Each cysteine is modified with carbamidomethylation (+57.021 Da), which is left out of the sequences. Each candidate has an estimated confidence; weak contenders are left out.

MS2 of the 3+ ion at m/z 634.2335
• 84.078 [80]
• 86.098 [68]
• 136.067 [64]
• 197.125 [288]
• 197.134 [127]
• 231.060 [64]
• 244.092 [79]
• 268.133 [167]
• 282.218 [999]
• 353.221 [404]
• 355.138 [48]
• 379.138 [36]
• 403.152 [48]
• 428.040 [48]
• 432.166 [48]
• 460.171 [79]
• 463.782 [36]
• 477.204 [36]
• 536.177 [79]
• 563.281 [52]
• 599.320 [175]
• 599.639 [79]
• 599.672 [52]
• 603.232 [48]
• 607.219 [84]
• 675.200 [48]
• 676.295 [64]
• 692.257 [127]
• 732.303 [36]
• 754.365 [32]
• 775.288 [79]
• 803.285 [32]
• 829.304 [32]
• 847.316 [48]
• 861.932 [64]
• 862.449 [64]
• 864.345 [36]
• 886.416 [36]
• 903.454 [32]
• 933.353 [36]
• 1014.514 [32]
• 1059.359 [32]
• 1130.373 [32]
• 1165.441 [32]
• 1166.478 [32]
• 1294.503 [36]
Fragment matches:
536.177	y5
607.219	y6 +A
231.060	b2 +DD
692.257	b6
864.345	b8 +TA
1165.441	b11 +DDA
775.288	b7-H2O
847.316	b8-NH3
Possible peptides:
1. DDFANETADDAEAGDSEE | high, 90%
Modified residues: none | Chemical formula: C74H105N19O40 | Mass error: +1.1 ppm | Cleavages seen: 6 of 17 | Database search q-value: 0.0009 | From protein: Small ribosomal subunit protein bS6 (rpsF, P0A4D1) | Protein positions: 114-131 | Organism: Escherichia coli | Observed mass: 1899.679 Da

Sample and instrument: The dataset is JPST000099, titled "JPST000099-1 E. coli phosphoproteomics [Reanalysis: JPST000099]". The biological source of the sample is Escherichia coli. The sample: extract: phosphopeptide enrichment. Digestion protease: trypsin. Data were collected on TripleTOF 5600.